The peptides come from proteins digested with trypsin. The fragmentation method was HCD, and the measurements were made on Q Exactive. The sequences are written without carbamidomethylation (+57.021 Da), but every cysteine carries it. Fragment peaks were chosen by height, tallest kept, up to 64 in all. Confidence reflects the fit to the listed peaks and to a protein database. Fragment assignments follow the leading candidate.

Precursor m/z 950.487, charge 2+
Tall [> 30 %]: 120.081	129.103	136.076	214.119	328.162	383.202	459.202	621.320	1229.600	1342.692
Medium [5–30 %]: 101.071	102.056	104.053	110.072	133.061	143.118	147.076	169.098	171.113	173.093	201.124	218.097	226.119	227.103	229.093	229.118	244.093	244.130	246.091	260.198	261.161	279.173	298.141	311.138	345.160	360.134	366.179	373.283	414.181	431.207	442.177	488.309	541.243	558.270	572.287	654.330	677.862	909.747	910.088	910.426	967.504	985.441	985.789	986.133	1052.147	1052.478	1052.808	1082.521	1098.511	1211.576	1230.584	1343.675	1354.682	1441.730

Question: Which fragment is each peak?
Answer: 101.07 = Imm-Q, 104.05 = Imm-M, 120.08 = Imm-F, 136.08 = Imm-Y, 214.12 = b2, 218.10 = internal-NM-CO, 229.09 = internal-NN, 244.09 = internal-DQ, 244.13 = internal-DK, 246.09 = internal-NM, 261.16 = internal-LF, 311.14 = b3-NH3, 328.16 = b3, 345.16 = internal-NMV, 360.13 = internal-NNM, 373.28 = y3, 431.21 = a4, 442.18 = b4-NH3, 459.20 = b4, 488.31 = y4, 541.24 = b5-NH3, 558.27 = b5, 654.33 = b6-NH3, 967.50 = y8, 1082.52 = y9, 1211.58 = y10-H2O, 1229.60 = y10, 1342.69 = y11

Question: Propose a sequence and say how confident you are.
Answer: VNNMVLFDQSTYDKLL, 0.90

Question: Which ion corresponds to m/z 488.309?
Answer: The ion observed at m/z 488.309 is y4. It represents the last 4 residues (DKLL), charge 1+.